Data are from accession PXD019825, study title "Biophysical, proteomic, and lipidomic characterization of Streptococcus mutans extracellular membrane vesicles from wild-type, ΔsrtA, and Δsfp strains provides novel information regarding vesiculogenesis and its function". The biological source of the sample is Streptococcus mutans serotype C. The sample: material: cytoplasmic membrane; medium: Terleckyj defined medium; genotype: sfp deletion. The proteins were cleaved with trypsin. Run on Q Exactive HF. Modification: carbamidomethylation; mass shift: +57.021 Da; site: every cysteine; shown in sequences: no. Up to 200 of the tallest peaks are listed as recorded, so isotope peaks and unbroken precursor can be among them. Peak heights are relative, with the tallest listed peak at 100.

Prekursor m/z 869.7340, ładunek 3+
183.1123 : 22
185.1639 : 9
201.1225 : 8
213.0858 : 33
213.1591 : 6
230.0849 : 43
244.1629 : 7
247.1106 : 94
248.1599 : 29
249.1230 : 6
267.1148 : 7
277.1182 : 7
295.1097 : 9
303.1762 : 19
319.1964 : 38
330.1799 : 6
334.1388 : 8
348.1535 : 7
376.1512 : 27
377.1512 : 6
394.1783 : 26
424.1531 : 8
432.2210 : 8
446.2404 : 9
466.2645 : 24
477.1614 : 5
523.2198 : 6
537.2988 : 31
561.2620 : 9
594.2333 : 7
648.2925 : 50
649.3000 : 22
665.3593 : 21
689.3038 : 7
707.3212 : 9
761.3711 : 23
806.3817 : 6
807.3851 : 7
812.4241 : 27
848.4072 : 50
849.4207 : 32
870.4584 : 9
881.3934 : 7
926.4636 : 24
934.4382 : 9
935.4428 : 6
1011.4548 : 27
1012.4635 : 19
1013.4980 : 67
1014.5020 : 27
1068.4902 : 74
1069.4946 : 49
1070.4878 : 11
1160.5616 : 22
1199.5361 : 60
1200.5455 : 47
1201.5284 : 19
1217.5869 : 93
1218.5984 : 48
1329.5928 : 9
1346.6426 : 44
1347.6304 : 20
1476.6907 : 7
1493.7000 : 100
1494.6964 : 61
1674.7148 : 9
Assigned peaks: 1068.4902 = y9 | 1013.4980 = b9-H2O | 1199.5361 = y10 | 848.4072 = y7 | 648.2925 = y5 | 1069.4946 = y9 isotope | 1200.5455 = y10 isotope | 1011.4548 = y8 | 1014.5020 = b9-H2O isotope | 376.1512 = int(PDY) | 761.3711 = y6 | 649.3000 = y5 isotope | 1012.4635 = y8 isotope | 303.1762 = y2 | 934.4382 = b8 | 185.1639 = a2 | 561.2620 = y4 | 707.3212 = b6 | 432.2210 = y3 | 689.3038 = b6-H2O | 806.3817 = b7 | 935.4428 = b8 isotope | 213.1591 = b2 | 377.1512 = int(PDY) isotope
Possible peptides:
1. VIDESYVQPDYVMGYSLSEEQR 99%
PTMs: none
Calculated monoisotopic mass: 2606.1846 Da
Precursor error: -1.7 ppm
Cleavages seen: 13 of 21
Observed mass: 2606.180 Da
Order not fixed by the main ion series: V1-I2, D3-Y6, P9-V12, Q21-R22
Further peaks fit a co-eluting peptide: VM[+15.9949]FEGFSNFQAFATK, 2+, precursor 870.41. Ions: 247.1106 = b2 | 248.1599 = y2 | 319.1964 = y3 | 394.1783 = b3 | 466.2645 = y4 | 523.2198 = b4 | 537.2988 = y5 | 665.3593 = y6 | 812.4241 = y7 | 926.4636 = y8 | 1160.5616 = y10 | 1217.5869 = y11 | 1493.7000 = y13